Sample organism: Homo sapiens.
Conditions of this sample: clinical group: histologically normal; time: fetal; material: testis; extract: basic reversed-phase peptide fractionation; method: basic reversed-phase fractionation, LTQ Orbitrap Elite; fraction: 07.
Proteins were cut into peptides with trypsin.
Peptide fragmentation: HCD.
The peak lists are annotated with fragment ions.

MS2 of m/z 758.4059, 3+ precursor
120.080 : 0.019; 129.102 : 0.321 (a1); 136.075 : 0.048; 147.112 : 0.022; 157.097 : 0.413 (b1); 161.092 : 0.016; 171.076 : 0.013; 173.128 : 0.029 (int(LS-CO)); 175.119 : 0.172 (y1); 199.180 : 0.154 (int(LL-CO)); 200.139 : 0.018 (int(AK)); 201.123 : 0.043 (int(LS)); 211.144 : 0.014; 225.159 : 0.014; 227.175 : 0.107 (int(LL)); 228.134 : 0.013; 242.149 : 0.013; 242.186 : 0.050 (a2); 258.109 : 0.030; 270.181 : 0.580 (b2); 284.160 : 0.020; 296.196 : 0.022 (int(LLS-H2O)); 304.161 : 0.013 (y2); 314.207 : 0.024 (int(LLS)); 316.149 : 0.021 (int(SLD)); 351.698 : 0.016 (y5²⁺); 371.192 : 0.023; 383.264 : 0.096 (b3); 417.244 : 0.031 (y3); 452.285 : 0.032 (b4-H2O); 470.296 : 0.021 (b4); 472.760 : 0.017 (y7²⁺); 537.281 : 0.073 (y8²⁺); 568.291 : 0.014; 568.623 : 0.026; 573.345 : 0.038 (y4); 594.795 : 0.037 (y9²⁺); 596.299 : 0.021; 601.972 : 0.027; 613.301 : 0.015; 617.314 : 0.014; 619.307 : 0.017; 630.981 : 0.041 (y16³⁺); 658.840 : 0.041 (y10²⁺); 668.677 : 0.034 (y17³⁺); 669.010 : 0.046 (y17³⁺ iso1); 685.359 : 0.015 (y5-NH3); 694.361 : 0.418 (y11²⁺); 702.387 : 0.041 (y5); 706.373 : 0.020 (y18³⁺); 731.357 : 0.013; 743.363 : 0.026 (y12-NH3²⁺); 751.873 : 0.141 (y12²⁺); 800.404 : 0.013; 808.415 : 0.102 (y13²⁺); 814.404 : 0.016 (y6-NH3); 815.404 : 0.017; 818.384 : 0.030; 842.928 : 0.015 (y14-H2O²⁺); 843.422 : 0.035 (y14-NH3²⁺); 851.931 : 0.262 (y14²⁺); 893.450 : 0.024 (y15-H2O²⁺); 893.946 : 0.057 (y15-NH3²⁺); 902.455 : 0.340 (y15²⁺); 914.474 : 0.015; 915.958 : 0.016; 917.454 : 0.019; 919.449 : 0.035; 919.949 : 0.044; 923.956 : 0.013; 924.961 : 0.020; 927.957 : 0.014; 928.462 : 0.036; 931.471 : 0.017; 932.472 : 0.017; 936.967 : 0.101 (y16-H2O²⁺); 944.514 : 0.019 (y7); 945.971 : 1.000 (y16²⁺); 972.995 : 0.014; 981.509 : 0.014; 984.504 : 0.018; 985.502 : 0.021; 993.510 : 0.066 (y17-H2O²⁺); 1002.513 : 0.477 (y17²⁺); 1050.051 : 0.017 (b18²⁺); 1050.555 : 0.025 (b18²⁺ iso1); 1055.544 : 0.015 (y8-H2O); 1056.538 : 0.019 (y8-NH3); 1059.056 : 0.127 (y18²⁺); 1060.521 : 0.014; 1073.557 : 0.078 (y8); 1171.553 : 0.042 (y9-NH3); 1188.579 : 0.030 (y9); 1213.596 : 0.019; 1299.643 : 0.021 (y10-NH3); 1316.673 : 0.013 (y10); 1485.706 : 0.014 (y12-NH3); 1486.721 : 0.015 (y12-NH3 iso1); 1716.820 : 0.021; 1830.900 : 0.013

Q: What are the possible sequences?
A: (carb)-LLLSTSLDAKDELEERLER - 0.99